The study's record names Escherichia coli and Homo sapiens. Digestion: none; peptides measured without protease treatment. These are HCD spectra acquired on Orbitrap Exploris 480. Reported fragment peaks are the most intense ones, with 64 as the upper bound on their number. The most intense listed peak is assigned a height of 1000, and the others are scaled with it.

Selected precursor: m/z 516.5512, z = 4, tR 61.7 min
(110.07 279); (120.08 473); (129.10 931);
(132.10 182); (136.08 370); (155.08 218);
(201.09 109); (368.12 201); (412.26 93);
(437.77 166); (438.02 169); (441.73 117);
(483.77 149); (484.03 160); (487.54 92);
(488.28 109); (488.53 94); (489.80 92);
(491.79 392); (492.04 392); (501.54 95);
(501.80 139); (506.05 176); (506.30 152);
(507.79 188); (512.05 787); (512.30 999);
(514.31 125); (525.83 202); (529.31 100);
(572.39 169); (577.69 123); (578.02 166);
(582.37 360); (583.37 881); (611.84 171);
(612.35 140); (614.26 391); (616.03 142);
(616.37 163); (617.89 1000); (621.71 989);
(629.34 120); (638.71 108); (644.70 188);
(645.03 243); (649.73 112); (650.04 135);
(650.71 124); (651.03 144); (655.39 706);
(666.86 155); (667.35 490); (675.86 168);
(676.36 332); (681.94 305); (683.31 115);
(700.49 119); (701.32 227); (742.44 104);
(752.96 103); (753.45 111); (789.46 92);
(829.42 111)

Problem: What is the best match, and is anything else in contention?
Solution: [+42.0106]-GTDSRAAKALLARARTLHL
Chance of being right: 99%

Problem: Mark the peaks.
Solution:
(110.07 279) [immonium H]; (120.08 473) [unknown]; (129.10 931) [unknown];
(132.10 182) [y1]; (136.08 370) [unknown]; (155.08 218) [unknown];
(201.09 109) [b2]; (368.12 201) [unknown]; (412.26 93) [y11+++];
(437.77 166) [y16++++]; (438.02 169) [y16++++ M+1]; (441.73 117) [b9-H2O++];
(483.77 149) [unknown]; (484.03 160) [unknown]; (487.54 92) [unknown];
(488.28 109) [unknown]; (488.53 94) [unknown]; (489.80 92) [unknown];
(491.79 392) [y18++++]; (492.04 392) [y18++++ M+1]; (501.54 95) [unknown];
(501.80 139) [unknown]; (506.05 176) [unknown]; (506.30 152) [unknown];
(507.79 188) [unknown]; (512.05 787) [precursor-H2O++++]; (512.30 999) [precursor-NH3++++];
(514.31 125) [unknown]; (525.83 202) [y9++]; (529.31 100) [unknown];
(572.39 169) [unknown]; (577.69 123) [unknown]; (578.02 166) [unknown];
(582.37 360) [y10++]; (583.37 881) [y16+++]; (611.84 171) [unknown];
(612.35 140) [unknown]; (614.26 391) [unknown]; (616.03 142) [unknown];
(616.37 163) [unknown]; (617.89 1000) [y11++]; (621.71 989) [y17+++];
(629.34 120) [unknown]; (638.71 108) [unknown]; (644.70 188) [b18+++];
(645.03 243) [b18+++ M+1]; (649.73 112) [unknown]; (650.04 135) [unknown];
(650.71 124) [unknown]; (651.03 144) [unknown]; (655.39 706) [y18+++];
(666.86 155) [unknown]; (667.35 490) [unknown]; (675.86 168) [unknown];
(676.36 332) [unknown]; (681.94 305) [y12++]; (683.31 115) [b7-H2O];
(700.49 119) [unknown]; (701.32 227) [b7]; (742.44 104) [unknown];
(752.96 103) [y14++]; (753.45 111) [unknown]; (789.46 92) [unknown];
(829.42 111) [b8]